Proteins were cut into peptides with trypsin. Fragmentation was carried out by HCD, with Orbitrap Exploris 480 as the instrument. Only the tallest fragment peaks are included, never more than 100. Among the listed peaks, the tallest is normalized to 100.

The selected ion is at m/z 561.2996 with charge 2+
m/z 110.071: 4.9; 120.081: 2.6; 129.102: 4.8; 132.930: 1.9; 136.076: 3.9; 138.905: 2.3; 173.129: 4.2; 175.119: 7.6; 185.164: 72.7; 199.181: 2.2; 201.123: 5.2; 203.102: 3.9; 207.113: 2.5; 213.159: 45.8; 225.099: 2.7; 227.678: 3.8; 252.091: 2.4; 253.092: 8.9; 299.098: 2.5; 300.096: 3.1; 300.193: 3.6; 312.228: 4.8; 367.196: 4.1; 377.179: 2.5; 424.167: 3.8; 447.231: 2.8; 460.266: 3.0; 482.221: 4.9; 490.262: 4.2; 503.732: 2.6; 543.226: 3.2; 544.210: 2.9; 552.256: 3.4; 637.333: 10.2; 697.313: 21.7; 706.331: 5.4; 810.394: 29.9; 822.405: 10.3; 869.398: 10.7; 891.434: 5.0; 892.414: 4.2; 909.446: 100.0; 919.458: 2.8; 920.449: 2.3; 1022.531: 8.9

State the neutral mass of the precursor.
1120.585 Da, the result of (m/z minus 1.00728) times 2.

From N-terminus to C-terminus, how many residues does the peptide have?
10 amino acid residues.

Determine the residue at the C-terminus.
R, that is, arginine.

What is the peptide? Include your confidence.
VISGQFLSDR
Posterior probability: 99%

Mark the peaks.
ion	m/z
imm(F)	120.081
int. IS-CO	173.129
y1	175.119
a2	185.164
int. IS	201.123
b2	213.159
b3	300.193
y3	377.179
y4	490.262
y5	637.333
y8-H2O	891.434
y8-NH3	892.414
y8	909.446
y9	1022.531

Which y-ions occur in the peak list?
y1, y3, y4, y5, y8 and y9.

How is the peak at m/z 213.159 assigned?
m/z 213.159 is labelled b2, which refers to the first 2 residues (VI), charge 1+.

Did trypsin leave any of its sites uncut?
The peptide contains none.

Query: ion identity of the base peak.
The annotation at m/z 909.446 is y8, which stands for the last 8 residues (SGQFLSDR), charge 1+.